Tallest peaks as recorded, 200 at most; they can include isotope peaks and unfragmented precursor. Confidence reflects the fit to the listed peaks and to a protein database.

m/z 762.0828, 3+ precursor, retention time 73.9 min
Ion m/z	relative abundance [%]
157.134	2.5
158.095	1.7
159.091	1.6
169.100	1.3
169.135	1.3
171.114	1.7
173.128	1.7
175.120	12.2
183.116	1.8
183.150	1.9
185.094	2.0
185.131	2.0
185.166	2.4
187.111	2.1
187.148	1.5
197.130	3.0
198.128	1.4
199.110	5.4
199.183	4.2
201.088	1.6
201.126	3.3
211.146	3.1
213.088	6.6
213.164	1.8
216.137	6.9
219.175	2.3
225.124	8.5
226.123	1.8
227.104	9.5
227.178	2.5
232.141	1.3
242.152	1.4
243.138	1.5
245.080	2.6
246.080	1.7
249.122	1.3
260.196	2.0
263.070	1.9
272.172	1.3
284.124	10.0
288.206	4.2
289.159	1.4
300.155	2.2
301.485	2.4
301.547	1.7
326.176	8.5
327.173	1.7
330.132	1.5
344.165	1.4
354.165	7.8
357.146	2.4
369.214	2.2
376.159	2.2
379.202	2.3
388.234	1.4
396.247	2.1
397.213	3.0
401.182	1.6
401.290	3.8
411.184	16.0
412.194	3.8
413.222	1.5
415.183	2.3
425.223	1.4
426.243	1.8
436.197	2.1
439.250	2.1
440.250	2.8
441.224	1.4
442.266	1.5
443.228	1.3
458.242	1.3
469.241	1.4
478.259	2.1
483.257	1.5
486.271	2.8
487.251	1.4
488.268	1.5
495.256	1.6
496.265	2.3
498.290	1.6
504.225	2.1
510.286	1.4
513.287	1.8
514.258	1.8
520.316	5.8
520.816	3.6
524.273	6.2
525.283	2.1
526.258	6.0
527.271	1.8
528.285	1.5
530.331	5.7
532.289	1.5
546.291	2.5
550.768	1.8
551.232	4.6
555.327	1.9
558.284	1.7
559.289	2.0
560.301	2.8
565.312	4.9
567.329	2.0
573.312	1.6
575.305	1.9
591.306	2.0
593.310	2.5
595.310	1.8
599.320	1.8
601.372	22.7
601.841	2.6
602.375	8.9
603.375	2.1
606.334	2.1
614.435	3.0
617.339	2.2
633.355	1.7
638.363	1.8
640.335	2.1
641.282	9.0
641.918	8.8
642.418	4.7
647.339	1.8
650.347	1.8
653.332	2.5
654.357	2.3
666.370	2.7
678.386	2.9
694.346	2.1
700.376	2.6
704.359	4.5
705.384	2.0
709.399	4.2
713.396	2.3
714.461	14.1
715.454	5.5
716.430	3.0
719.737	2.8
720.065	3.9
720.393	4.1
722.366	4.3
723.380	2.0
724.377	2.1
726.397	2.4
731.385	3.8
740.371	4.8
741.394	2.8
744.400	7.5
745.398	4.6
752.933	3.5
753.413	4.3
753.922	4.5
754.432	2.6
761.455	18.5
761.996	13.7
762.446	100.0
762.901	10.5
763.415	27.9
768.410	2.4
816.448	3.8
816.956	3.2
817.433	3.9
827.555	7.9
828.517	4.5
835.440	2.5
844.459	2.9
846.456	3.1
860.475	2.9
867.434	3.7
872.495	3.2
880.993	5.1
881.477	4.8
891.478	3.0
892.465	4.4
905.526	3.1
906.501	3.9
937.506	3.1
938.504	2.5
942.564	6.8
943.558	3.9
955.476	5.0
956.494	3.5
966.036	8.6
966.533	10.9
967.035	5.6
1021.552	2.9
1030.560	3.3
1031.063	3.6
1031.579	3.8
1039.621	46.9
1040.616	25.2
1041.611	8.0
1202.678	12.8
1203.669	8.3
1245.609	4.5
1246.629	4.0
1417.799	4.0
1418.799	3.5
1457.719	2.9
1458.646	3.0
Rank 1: [+27.9949]-VPEGLEDVSKYPDLIAELLR [85%]
PTMs: formylation on the N-terminus | Calculated monoisotopic mass: 2283.1998 Da | Protein's organism: Homo sapiens | Residues whose order the peaks leave open: V1-P2, D7-V8, S9-K10, D13-L14
Fragment matches:
m/z 1039.621: y9
m/z 1040.616: y9 M+1
m/z 601.372: y5
m/z 411.184: b4
m/z 714.461: y6
m/z 1202.678: y10
m/z 175.120: y1
m/z 966.533: y17²⁺ M+1
m/z 284.124: internal-PEG
m/z 227.104: internal-PE
m/z 641.282: internal-PEGLED
m/z 602.375: y5 M+1
m/z 966.036: y17²⁺
m/z 326.176: a3
m/z 225.124: b2
m/z 1041.611: y9 M+2
m/z 354.165: b3
m/z 216.137: internal-SK
m/z 942.564: y8
m/z 213.088: internal-PD
m/z 524.273: b5
m/z 520.316: y9²⁺
m/z 530.331: y4
m/z 967.035: y17²⁺ M+2
m/z 199.110: internal-PE-CO
m/z 880.993: y15²⁺
m/z 1245.609: b11
m/z 709.399: y12²⁺
m/z 199.183: internal-LI-CO
m/z 288.206: y2
m/z 1417.799: y12
m/z 816.448: y14²⁺
m/z 401.290: y3
m/z 1031.063: y18²⁺ M+1
m/z 520.816: y9²⁺ M+1
m/z 1418.799: y12 M+1
m/z 1030.560: y18²⁺
m/z 816.956: y14²⁺ M+1
m/z 937.506: y16²⁺
m/z 197.130: a2
m/z 1021.552: y18-H2O²⁺
m/z 245.080: internal-ED
m/z 601.841: y10²⁺
m/z 157.134: internal-IA-CO
m/z 227.178: internal-LI
m/z 379.202: internal-SKY
m/z 415.183: internal-GLED
m/z 300.155: internal-EGL
m/z 603.375: y5 M+2
m/z 185.131: internal-IA
m/z 185.094: internal-PD-CO
m/z 158.095: y1-NH3
m/z 171.114: internal-GL
m/z 201.088: internal-AE

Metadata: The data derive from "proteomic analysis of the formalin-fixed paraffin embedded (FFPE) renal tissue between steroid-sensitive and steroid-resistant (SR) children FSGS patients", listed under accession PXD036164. The sample originates from Homo sapiens. Experimental condition: material: kidney biopsy, formalin-fixed paraffin-embedded; clinical group: focal segmental glomerulosclerosis (children). Proteins were proteolysed with trypsin. The peptide ions were fragmented by HCD; the mass spectrometer was Q Exactive HF.